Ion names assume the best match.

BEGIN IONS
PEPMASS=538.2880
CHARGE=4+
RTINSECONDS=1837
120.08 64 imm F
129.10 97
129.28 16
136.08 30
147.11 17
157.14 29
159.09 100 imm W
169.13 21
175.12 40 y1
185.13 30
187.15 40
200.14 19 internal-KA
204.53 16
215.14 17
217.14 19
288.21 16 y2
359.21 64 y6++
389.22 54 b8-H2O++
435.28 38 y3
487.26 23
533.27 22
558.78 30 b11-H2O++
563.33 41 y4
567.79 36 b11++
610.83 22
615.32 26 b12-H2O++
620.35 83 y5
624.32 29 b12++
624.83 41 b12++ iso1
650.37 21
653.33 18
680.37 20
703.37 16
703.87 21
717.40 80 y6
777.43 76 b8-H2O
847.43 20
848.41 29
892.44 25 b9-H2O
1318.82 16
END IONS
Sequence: LKAEAPNADHSLWPGQFLR, probability 0.90
Modifications: none
Elemental formula: C98H148N28O27
Calculated monoisotopic mass: 2149.1069 Da
Matched intensity: 61%
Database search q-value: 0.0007
Protein: Efflux RND transporter periplasmic adaptor subunit (C3Y92_04845, A0A4P6HIG8)
Position in protein: 266-284
Precursor neutral mass: 2149.123 Da

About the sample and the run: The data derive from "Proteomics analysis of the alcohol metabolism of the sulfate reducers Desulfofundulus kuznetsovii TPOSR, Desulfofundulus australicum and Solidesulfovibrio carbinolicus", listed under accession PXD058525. Sample conditions: material: cells; genotype: wild type; treatment: electron donor: methanol; dose: 20 mM; medium: sulfate basal medium with cobalt and vitamin B12; time: mid-exponential phase. Protease: trypsin. The mass spectrometer used was Orbitrap Exploris 480, with HCD as the fragmentation method.